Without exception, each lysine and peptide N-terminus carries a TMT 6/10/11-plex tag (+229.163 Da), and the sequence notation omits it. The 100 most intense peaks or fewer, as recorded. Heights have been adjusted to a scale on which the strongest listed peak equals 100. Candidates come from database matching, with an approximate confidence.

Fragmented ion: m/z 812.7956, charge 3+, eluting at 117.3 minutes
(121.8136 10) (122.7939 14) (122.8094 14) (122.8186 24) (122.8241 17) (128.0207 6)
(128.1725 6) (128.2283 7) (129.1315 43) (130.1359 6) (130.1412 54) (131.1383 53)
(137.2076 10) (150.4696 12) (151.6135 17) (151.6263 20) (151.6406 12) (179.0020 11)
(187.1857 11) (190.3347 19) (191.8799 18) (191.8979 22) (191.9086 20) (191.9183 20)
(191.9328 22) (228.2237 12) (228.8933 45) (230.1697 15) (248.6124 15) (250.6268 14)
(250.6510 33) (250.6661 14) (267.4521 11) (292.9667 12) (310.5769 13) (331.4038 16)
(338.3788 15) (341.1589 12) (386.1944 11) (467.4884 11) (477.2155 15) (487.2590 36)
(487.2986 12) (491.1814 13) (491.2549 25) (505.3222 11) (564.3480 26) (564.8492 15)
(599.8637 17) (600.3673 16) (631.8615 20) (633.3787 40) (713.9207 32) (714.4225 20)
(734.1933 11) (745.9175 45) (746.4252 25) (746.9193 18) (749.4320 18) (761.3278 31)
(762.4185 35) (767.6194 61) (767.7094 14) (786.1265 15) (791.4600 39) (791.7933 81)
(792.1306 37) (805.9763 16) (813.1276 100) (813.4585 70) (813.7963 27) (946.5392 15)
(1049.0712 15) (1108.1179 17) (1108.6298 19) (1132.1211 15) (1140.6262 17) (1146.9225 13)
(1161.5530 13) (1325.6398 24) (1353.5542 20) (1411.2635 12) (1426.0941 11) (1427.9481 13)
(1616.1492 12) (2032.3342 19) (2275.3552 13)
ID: SKEM(ox)IQALDALEQEK
ID confidence: 90%
Competing matches: -
Modified residues: oxidation on M4
Backbone bonds with an ion: 5 of 14
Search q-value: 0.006
From protein: Transcription termination/antitermination protein NusA (nusA, A0A853J2B6)
Position in protein: 2-16
Species: Lacticaseibacillus rhamnosus
Observed mass: 2435.365 Da
Residues whose order the peaks leave open: S1-A7, L8-D9, A10-L11, E14-K15
Interpreted peaks: precursor-64^3 iso1 791.7933 | reporter ion 130.1412 | reporter ion 131.1383 | b9^2 745.9175 | reporter ion 129.1315 | y3 633.3787 | precursor-64^3 791.4600 | precursor-64^3 iso2 792.1306 | y4 762.4185 | b9^2 iso1 746.4252 | b7^2 631.8615 | intact tag 230.1697 | y6 946.5392 | y2 505.3222 | reporter ion 130.1359

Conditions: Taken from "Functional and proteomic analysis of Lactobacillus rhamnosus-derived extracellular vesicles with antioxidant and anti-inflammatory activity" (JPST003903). This sample is of Lacticaseibacillus rhamnosus origin. The sample: strain: BS-Pro-8 (KCTC 15876BP); material: bacterial vesicles (extracellular vesicles and cell-derived vesicles, pooled); method: TMT 6-plex, nano-LC C18, Orbitrap Exploris 480; tmt channels: extracellular vesicles and cell-derived vesicles. Proteins were subjected to digestion with trypsin. Peptides were fragmented with HCD.